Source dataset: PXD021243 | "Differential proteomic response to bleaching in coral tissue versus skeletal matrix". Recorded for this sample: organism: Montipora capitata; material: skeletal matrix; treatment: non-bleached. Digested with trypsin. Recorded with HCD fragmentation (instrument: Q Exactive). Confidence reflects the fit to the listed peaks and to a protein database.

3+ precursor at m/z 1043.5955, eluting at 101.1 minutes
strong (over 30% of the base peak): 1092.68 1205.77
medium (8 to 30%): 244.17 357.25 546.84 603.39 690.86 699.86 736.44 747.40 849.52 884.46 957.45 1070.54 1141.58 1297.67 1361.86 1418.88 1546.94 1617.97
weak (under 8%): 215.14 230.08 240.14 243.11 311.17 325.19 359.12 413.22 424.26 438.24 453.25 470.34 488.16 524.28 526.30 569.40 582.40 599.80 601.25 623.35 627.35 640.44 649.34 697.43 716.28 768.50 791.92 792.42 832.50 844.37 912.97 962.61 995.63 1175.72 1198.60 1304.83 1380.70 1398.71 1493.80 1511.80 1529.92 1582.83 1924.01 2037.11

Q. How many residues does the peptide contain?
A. The peptide has 30 residues.

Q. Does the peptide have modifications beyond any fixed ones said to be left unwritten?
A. Yep: deamidation on N6.

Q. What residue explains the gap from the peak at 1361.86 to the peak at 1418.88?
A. The step is 57.02; glycine (G) has residue mass 57.02 and matches it.

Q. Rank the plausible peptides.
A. NDEELN(deam)KLLAGVTIAQGGVLPNIQAVLLPK
ID confidence: 0.99

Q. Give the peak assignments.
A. internal-TI 215.14, b(2) 230.08, internal-QGG 243.11, y(2) 244.17, internal-LPN 325.19, y(3) 357.25, b(3) 359.12, internal-VLPN 424.26, internal-PNIQ 453.25, y(4) 470.34, b(4) 488.16, internal-PNIQA 524.28, y(10)^2 546.84, y(5) 569.40, b(11)^2 599.80, b(5) 601.25, y(11)^2 603.39, internal-PNIQAV 623.35, y(6) 640.44, b(12)^2 649.34, b(13)-18^2 690.86, b(13)^2 699.86, b(6) 716.28, b(14)-18^2 747.40, y(7) 768.50, b(15)^2 791.92, b(15)^2+i 792.42, b(7) 844.37, b(17)^2 884.46, b(18)^2 912.97, b(8) 957.45, y(9) 995.63, b(9) 1070.54, y(10) 1092.68, b(10) 1141.58, b(11) 1198.60, y(11) 1205.77, b(12) 1297.67, y(12) 1304.83, y(13) 1361.86, b(13)-18 1380.70, b(13) 1398.71, y(14) 1418.88, b(14)-18 1493.80, b(14) 1511.80, y(15)-17 1529.92, y(15) 1546.94, b(15) 1582.83, y(16) 1617.97, b(19) 1924.01, b(20) 2037.11